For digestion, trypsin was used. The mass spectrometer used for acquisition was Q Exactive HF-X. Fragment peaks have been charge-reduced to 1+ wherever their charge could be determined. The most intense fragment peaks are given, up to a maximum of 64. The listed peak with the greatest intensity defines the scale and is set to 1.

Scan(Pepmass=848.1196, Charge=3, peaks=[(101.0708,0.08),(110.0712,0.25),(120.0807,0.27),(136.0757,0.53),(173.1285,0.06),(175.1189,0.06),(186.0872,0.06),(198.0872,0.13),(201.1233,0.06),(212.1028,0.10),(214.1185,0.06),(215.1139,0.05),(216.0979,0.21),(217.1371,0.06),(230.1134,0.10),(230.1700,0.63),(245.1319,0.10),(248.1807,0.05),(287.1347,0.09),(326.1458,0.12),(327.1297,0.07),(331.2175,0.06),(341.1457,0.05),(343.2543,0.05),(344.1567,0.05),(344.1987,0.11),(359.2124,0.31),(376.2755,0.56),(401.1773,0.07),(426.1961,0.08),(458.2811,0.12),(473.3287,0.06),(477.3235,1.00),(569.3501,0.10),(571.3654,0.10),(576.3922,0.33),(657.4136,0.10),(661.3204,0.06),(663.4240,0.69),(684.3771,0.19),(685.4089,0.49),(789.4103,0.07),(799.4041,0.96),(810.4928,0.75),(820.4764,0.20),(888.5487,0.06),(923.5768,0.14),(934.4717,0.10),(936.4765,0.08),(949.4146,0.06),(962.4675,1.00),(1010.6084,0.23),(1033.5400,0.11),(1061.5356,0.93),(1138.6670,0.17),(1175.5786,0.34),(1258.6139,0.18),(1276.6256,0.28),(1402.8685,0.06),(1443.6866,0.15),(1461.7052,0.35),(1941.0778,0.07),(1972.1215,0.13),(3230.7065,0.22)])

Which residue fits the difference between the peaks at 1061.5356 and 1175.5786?
gap=114.0430; residue=asparagine (N); residue mass=114.0429

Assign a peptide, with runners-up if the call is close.
- [+229.1629]-EPLDDYVNTQGASLFSVTK[+229.1629] [firm]

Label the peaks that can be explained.
376.2755 y1, 477.3235 y2, 576.3922 y3, 663.4240 y4, 810.4928 y5, 923.5768 y6, 1010.6084 y7, 1138.6670 y9, 359.2124 b1, 569.3501 b3, 684.3771 b4, 799.4041 b5, 962.4675 b6, 1061.5356 b7, 1175.5786 b8, 1276.6256 b9, 1461.7052 b11, 1258.6139 b9-H2O, 1443.6866 b11-H2O, 331.2175 a1, 934.4717 a6, 1033.5400 a7, 173.1285 int. SL-CO, 186.0872 int. QG, 198.0872 int. NT-H2O, 201.1233 int. SL, 212.1028 int. TQ-H2O, 214.1185 int. VN, 216.0979 int. NT, 230.1134 int. TQ, 287.1347 int. TQG, 326.1458 int. NTQ-H2O, 344.1567 int. NTQ, 401.1773 int. NTQG, 101.0708 immonium Q, 120.0807 immonium F, 136.0757 immonium Y, 230.1700 whole tag

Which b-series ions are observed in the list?
b1, b3, b4, b5, b6, b7, b8, b9 and b11.